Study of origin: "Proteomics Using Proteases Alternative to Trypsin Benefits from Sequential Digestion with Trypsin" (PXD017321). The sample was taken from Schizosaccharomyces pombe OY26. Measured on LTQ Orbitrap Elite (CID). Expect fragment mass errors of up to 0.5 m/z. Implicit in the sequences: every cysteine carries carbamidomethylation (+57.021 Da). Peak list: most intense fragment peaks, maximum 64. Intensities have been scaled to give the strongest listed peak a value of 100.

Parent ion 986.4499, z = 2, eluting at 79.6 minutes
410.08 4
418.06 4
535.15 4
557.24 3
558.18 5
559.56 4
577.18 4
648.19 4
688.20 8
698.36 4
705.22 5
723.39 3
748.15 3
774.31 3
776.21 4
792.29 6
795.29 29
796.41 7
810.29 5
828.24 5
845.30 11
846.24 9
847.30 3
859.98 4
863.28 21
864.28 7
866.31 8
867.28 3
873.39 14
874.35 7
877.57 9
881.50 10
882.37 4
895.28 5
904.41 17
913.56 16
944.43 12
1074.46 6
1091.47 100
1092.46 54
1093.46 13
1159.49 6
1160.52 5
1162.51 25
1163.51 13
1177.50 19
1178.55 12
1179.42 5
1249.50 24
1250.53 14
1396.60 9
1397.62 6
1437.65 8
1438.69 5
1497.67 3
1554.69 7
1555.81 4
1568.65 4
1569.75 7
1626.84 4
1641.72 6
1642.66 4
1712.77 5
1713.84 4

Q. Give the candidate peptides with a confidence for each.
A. MQASGTFSAPKAPYMGQAE, probability 0.99

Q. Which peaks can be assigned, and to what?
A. y5 535.15, y6 698.36, y7 795.29, y8 866.31, y10 1091.47, y11 1162.51, y12 1249.50, y13 1396.60, y14 1497.67, y15 1554.69, y16 1641.72, y17 1712.77, b4 418.06, b7 723.39, b8 810.29, b9 881.50, b12 1177.50, b14 1437.65, b15 1568.65, b17(2+) 877.57, y10-NH3 1074.46, b6-H2O 558.18, b7-H2O 705.22, b8-H2O 792.29, b9-H2O 863.28, b12-H2O 1159.49, y7 iso1 796.41, y8 iso1 867.28, b9 iso1 882.37, y10 iso1 1092.46, y11 iso1 1163.51, b12 iso1 1178.55, y12 iso1 1250.53, y13 iso1 1397.62, b14 iso1 1438.69, y15 iso1 1555.81, y16 iso1 1642.66, y17 iso1 1713.84

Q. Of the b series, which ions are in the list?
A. b4, b7, b8, b9, b12, b14, b15 and b17.

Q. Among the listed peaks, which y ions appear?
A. y5, y6, y7, y8, y10, y11, y12, y13, y14, y15, y16 and y17.

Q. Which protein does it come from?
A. Clathrin light chain (clc1, Q9USP6), residues 77 to 95.

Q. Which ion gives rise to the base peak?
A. The m/z 1091.47 peak is y10, meaning the last 10 residues (PKAPYMGQAE), charge 1+.